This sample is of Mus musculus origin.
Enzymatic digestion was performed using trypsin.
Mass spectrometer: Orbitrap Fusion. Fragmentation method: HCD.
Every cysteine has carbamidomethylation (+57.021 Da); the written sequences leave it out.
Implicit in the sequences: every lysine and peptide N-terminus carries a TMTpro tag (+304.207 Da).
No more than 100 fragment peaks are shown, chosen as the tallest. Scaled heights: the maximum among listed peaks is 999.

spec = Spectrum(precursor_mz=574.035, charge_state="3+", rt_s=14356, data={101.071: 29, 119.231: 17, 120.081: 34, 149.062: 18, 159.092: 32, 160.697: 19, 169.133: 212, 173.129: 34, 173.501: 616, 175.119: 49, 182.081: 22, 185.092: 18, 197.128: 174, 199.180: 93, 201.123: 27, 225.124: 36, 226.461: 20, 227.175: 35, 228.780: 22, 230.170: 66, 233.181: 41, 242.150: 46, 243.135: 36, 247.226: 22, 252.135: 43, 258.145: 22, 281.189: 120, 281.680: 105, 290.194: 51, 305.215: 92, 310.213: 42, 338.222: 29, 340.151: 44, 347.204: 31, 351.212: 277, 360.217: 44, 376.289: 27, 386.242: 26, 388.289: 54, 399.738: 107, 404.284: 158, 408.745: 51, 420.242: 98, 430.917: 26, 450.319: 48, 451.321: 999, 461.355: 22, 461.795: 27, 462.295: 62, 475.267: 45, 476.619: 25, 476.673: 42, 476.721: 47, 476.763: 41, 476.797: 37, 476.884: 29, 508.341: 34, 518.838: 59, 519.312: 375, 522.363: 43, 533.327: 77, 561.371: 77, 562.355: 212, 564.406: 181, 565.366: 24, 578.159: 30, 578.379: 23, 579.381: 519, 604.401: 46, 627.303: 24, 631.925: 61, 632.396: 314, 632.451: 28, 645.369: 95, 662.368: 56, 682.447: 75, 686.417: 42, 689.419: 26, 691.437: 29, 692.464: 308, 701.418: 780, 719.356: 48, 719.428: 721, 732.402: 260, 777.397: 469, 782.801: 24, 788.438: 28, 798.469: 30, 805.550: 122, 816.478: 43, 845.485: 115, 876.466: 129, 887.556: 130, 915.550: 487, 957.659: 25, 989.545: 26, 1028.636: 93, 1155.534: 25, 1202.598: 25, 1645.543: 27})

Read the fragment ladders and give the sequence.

The precursor ion at m/z 574.035 carries charge 3+, so its neutral mass is 1719.083 Da.

Take water plus a proton (19.018) as the start and read the y series from the C-terminus:
y1 451.321: +432.303 = K(+304.21)
y2 579.381: +128.060 = Q
y3 692.464: +113.083 = L/I
y4 805.550: +113.086 = L/I
Going from the last y ion to the whole peptide (MH+): 914.54 = a gap, left open

Beginning at a proton (1.007), read the b ions from the N-terminus:
b1 404.284: +403.277 = V with the terminal +304.21
b2 519.312: +115.028 = D
b3 632.396: +113.084 = L/I
b4 719.428: +87.032 = S
b5 816.478: +97.050 = P
b6 915.550: +99.072 = V
b7 1028.636: +113.086 = L/I
From the last b ion to the whole peptide (MH+ - H2O): 673.44 = a gap, left open

The peptide assignment is VDISPVLLQK, for which the calculated mass is 1719.079 Da. The steps do not tell L from I, so the letters chosen there are not shown by the ladders.

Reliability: near certain, 99%
Assigned peaks: y1 at 451.321, y2 at 579.381, y2(2+) at 290.194, y3 at 692.464, y4 at 805.550, b1 at 404.284, b2 at 519.312, b3 at 632.396, b4 at 719.428, b5 at 816.478, b6 at 915.550, b7 at 1028.636, y2-H2O at 561.371, y2-NH3 at 562.355, y2-NH3(2+) at 281.680, y3-NH3(2+) at 338.222, b4-H2O at 701.418, b5-H2O at 798.469, a1 at 376.289, a3 at 604.401, a4 at 691.437, a6 at 887.556, internal-PV-CO at 169.133, internal-IS-CO at 173.129, internal-SP at 185.092, internal-PV at 197.128, internal-LL-CO at 199.180, internal-IS at 201.123, internal-LL at 227.175, internal-LQ at 242.150, internal-PVL at 310.213, imm(Q) at 101.071, tag ion at 305.215